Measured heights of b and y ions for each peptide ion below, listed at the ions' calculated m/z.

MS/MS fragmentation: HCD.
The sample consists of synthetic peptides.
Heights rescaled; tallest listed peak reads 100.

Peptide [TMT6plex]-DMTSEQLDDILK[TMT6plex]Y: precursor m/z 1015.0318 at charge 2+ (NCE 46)
182.081[2](y(1)+)  345.197[100](b(1)+)  476.238[30](b(2)+)  539.339[19](y(2)+)  577.285[35](b(3)+)
652.423[6](y(3)+)  664.317[16](b(4)+)  765.507[2](y(4)+)  793.360[20](b(5)+)  921.419[11](b(6)+)
1149.530[4](b(8)+)  1264.557[5](b(9)+)

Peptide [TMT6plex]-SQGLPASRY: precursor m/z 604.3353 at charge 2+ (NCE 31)
182.081[6](y(1)+)  317.202[20](b(1)+)  338.182[3](y(2)+)  425.214[3](y(3)+)  445.261[13](b(2)+)
496.251[2](y(4)+)  502.282[27](b(3)+)  513.798[59](b(8)++)  593.304[32](y(5)+)  615.366[100](b(4)+)
706.388[3](y(6)+)  712.419[2](b(5)+)  763.410[14](y(7)+)  783.456[14](b(6)+)  870.488[8](b(7)+)
891.468[11](y(8)+)

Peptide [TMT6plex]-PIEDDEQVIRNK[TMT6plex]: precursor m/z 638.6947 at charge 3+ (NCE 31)
376.276[20](y(1)+)  380.256[3](y(4)++)  440.307[7](b(2)+)  490.319[17](y(2)+)  493.819[42](y(6)++)
558.340[100](y(7)++)  569.350[11](b(3)+)  615.854[52](y(8)++)  673.367[14](y(9)++)  684.377[28](b(4)+)
712.883[7](b(10)++)  737.889[11](y(10)++)  769.904[5](b(11)++)  794.431[13](y(11)++)  799.404[58](b(5)+)
928.446[25](b(6)+)  1056.505[16](b(7)+)  1155.573[10](b(8)+)  1268.657[2](b(9)+)

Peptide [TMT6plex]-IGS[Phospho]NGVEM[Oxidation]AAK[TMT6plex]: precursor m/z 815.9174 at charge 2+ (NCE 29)
343.254[100](b(1)+)  376.276[99](y(1)+)  400.276[41](b(2)+)  447.313[61](y(2)+)  518.350[48](y(3)+)
665.385[24](y(4)+)  681.317[7](b(4)+)  738.339[10](b(5)+)  794.428[30](y(5)+)  837.407[28](b(6)+)
893.496[5](y(6)+)  966.450[22](b(7)+)  1064.561[23](y(8)+)

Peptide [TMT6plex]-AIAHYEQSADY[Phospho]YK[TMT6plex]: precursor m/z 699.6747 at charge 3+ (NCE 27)
311.697[34](b(4)++)  376.276[28](y(1)+)  393.229[25](b(5)++)  414.291[2](b(2)+)  449.201[8](y(4)++)
457.750[73](b(6)++)  484.720[7](y(5)++)  485.328[16](b(3)+)  521.780[100](b(7)++)  528.236[6](y(6)++)
539.339[40](y(2)+)  565.296[56](b(8)++)  600.814[29](b(9)++)  622.387[39](b(4)+)  656.787[5](y(8)++)
658.328[47](b(10)++)  738.318[8](y(9)++)  779.842[34](b(11)++)  782.369[31](y(3)+)  785.451[9](b(5)+)
861.374[9](b(12)++)  897.396[48](y(4)+)  914.493[17](b(6)+)  968.433[33](y(5)+)  1042.552[6](b(7)+)
1055.465[36](y(6)+)  1312.566[2](y(8)+)